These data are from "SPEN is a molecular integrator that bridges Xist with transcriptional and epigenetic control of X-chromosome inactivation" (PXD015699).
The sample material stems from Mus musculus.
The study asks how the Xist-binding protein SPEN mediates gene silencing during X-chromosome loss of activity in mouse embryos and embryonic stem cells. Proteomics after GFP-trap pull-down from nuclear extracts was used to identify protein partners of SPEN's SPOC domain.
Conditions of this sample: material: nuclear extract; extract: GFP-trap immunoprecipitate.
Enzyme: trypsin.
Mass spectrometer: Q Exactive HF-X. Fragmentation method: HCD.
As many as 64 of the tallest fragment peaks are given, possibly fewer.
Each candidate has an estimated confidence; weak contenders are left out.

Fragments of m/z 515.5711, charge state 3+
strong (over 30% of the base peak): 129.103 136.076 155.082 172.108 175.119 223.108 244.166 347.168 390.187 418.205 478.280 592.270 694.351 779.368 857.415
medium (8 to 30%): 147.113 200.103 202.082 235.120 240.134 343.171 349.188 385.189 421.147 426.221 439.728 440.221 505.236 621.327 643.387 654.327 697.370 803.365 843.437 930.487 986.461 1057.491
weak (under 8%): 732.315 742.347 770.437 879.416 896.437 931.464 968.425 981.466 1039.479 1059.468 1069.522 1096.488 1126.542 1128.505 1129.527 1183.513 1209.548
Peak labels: 147.113 -> y1; 244.166 -> y2; 478.280 -> y4; 694.351 -> y6; 857.415 -> y7; 986.461 -> y8; 1057.491 -> y9; 202.082 -> b2; 129.103 -> y1-H2O; 1039.479 -> y9-H2O; 136.076 -> immonium Y
Candidates, best first:
1) NSGSAAAEYSEPHPK [0.99]
Precursor error: +0.8 ppm
Matched intensity: 38%
Bonds covered: 8 of 14
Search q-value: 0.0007
Organism: Mus musculus
Neutral mass: 1543.691 Da